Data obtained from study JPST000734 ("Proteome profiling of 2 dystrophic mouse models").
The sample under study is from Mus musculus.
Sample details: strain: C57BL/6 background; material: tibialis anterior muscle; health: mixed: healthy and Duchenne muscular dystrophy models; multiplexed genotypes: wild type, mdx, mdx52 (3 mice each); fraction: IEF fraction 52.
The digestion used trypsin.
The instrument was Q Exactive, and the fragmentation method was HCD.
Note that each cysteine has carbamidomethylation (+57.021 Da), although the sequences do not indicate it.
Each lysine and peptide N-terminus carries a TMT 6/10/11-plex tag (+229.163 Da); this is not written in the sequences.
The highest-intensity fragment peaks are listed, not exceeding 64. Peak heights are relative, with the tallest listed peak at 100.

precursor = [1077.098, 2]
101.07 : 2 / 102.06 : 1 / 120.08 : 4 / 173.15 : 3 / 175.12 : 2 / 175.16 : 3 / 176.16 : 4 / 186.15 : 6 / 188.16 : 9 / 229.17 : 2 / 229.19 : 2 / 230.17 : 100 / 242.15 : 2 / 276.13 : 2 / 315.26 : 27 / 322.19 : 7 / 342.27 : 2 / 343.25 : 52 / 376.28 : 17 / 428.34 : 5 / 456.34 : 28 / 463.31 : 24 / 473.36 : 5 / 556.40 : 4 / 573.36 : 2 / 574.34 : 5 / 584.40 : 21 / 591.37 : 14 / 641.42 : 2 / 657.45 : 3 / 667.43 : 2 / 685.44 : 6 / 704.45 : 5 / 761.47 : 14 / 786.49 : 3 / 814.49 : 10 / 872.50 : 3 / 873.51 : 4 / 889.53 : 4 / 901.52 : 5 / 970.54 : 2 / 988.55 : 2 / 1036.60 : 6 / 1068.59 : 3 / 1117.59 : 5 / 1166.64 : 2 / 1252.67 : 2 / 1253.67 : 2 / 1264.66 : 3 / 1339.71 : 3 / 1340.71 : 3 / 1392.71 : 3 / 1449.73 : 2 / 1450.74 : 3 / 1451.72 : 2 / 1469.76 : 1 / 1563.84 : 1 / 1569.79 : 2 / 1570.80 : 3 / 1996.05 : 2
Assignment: LLQTESSEFQGLQSK
Reliability: 0.99
Monoisotopic mass: 2152.1781 Da | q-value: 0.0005 | Organism: Mus musculus | Neutral mass: 2152.181 Da | Order not fixed by the main ion series: none
Peaks accounted for:
  101.07 imm Q
  102.06 imm E
  120.08 imm F
  230.17 intact tag
  242.15 int(LQ)
  276.13 int(FQ)
  315.26 a1
  343.25 b1
  376.28 y1
  428.34 a2
  456.34 b2
  463.31 y2
  556.40 a3
  573.36 y3-H2O
  574.34 y3-NH3
  584.40 b3
  591.37 y3
  657.45 a4
  667.43 b4-H2O
  685.44 b4
  704.45 y4
  761.47 y5
  786.49 a5
  814.49 b5
  872.50 y6-NH3
  873.51 y6-NH3 iso1
  889.53 y6
  901.52 b6
  970.54 b7-H2O
  988.55 b7
  1036.60 y7
  1068.59 p-NH3^2+
  1117.59 b8
  1252.67 y9
  1253.67 y9 iso1
  1264.66 b9
  1339.71 y10
  1340.71 y10 iso1
  1392.71 b10
  1449.73 b11
  1450.74 y11-H2O
  1451.72 y11-NH3
  1569.79 y12
  1570.80 y12 iso1